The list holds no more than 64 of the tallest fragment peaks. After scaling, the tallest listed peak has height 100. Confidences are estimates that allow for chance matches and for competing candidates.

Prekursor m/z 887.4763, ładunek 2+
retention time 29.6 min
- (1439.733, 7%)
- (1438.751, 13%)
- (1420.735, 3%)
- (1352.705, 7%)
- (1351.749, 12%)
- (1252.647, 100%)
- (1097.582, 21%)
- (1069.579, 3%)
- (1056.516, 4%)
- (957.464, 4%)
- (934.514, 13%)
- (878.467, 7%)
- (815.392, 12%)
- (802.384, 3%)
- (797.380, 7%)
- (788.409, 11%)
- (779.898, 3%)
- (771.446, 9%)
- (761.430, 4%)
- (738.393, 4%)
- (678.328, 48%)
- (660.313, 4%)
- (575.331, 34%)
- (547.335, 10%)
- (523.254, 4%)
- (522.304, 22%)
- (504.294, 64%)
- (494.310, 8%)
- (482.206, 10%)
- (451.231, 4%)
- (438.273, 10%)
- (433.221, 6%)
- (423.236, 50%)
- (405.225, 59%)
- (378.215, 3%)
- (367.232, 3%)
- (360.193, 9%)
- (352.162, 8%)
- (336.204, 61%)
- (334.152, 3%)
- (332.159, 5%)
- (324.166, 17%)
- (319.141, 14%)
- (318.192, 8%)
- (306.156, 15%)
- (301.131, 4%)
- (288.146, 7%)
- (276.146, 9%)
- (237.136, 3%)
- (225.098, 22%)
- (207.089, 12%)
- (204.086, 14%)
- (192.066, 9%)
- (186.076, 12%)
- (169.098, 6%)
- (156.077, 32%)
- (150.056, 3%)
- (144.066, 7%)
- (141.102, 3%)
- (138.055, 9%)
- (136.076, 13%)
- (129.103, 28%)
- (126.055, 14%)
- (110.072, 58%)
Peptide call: VVHSVPVVAAHPVYYH
Estimated confidence: very strong
Chemical formula: C85H124N22O20
Mass error: +1.0 ppm
Intensity explained: 74%
Bond coverage: 11 of 15
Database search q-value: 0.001
Species: Diaphorina citri
Order taken from the database: P6-V7, P12-V13
Labelled peaks: {"y11": 1252.647, "b5-H2O": 504.294, "b3": 336.204, "b4-H2O": 405.225, "imm. H": 110.072, "b4": 423.236, "y5": 678.328, "int. PVVAAH": 575.331, "y1": 156.077, "int. HS": 225.098, "b5": 522.304, "int. VHS": 324.166, "int. AHP": 306.156, "y2": 319.141, "y13": 1438.751, "imm. Y": 136.076, "int. HS-H2O": 207.089, "y6": 815.392, "y14²⁺": 788.409, "y3": 482.206, "int. PVVAA": 438.273, "int. PVY": 360.193, "a5": 494.310, "b3-H2O": 318.192, "precursor-H2O²⁺": 878.467, "y8": 957.464, "y2-H2O": 301.131, "y9": 1056.516, "int. PVYY": 523.254, "int. VH": 237.136, "y13-H2O": 1420.735}

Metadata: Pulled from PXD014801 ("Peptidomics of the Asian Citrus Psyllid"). This sample is of Diaphorina citri origin. The peptides were measured without protease digestion. The peptides were measured on Orbitrap Fusion Lumos.